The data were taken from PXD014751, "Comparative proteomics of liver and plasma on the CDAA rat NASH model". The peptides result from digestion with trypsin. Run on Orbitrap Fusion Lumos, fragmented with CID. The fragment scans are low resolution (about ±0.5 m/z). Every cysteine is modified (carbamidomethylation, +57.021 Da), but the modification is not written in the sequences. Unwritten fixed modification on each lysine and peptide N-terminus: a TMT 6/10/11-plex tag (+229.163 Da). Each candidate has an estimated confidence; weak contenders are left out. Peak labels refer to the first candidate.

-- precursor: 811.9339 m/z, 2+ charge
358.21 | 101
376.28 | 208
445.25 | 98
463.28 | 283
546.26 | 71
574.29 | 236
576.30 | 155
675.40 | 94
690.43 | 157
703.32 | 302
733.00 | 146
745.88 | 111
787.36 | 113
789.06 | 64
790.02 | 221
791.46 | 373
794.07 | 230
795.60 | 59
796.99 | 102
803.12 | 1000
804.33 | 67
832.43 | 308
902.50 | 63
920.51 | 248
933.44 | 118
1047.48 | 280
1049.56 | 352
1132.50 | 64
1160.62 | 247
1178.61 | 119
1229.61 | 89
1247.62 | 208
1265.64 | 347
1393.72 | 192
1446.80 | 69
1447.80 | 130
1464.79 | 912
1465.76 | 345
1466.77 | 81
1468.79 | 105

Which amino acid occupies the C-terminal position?
Lysine, i.e. K.

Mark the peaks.
y1 (376.28) | y2 (463.28) | y3 (576.30) | y4 (690.43) | y5 (791.46) | y6 (920.51) | y7 (1049.56) | y8 (1178.61) | y9 (1265.64) | b2 (358.21) | b3 (445.25) | b4 (574.29) | b5 (703.32) | b6 (832.43) | b7 (933.44) | b8 (1047.48) | b10 (1247.62) | y6-H2O (902.50) | b10-H2O (1229.61) | a4 (546.26) | a9 (1132.50) | b9 or y8-H2O (1160.62) | prec-H2O 2+ (803.12)

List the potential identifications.
GASEEETNLSK
Certainty: 0.99

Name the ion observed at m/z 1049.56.
m/z 1049.56 corresponds to y7, i.e. the last 7 residues (EETNLSK), charge 1+.

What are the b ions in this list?
b2, b3, b4, b5, b6, b7, b8 and b10.

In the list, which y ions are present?
y1, y2, y3, y4, y5, y6, y7, y8 and y9.